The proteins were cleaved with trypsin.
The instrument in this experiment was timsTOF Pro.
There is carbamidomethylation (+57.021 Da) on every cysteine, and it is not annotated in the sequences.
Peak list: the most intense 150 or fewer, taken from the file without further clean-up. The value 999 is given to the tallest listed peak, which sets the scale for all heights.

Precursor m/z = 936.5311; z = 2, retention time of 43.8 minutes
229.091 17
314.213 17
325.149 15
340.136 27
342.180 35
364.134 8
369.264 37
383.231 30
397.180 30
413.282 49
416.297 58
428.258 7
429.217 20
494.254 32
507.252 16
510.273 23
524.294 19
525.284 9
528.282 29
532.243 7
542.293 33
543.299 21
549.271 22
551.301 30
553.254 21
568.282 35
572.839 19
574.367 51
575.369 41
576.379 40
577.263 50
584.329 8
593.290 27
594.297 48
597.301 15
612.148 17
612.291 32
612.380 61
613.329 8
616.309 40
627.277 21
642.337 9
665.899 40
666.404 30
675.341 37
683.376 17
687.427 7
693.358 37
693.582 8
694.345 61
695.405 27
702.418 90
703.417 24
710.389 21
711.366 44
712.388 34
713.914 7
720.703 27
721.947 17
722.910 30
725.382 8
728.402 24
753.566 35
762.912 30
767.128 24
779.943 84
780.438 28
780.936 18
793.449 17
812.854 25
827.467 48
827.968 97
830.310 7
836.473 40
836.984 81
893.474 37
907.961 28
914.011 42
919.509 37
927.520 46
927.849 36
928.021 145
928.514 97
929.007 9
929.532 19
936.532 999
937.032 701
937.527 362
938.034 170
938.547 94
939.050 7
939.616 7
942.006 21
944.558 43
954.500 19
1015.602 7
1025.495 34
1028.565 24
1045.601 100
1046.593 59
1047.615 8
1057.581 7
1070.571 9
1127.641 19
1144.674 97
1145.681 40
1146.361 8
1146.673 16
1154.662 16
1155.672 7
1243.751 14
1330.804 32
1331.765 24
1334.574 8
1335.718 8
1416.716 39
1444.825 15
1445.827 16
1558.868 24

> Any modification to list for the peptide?
No, none to report.

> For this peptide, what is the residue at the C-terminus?
The residue is lysine (K).

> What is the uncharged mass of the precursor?
1871.048 Da, which is the difference m/z − 1.00728 multiplied by 2.

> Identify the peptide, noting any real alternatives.
SLLNNSVVTELQSALRK - 99%

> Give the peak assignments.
[(936.532, "prec++"), (937.032, "prec++ M+1"), (937.527, "prec++ M+2"), (938.034, "prec++ M+3"), (928.021, "prec-NH3++"), (1045.601, "y9"), (827.968, "y15-NH3++"), (928.514, "prec-NH3++ M+1"), (1144.674, "y10"), (702.418, "y6"), (779.943, "y14++"), (416.297, "y3"), (574.367, "y5"), (827.467, "b8"), (927.520, "prec-H2O++"), (711.366, "b7-NH3"), (944.558, "y8"), (665.899, "y12++"), (836.473, "y15++"), (1145.681, "y10 M+1"), (342.180, "internal LNN"), (542.293, "b5"), (612.291, "b6-NH3"), (722.910, "y13++"), (666.404, "y12++ M+1"), (780.438, "y14++ M+1"), (703.417, "y6 M+1"), (728.402, "b7"), (1028.565, "y9-NH3"), (1558.868, "y14"), (543.299, "b5 M+1"), (710.389, "b7-H2O"), (572.839, "y10++"), (524.294, "b5-H2O"), (1127.641, "y10-NH3"), (780.936, "y14++ M+2"), (314.213, "b3"), (1445.827, "y13 M+1"), (1444.825, "y13"), (1243.751, "y11"), (428.258, "b4"), (713.914, "y13-H2O++")]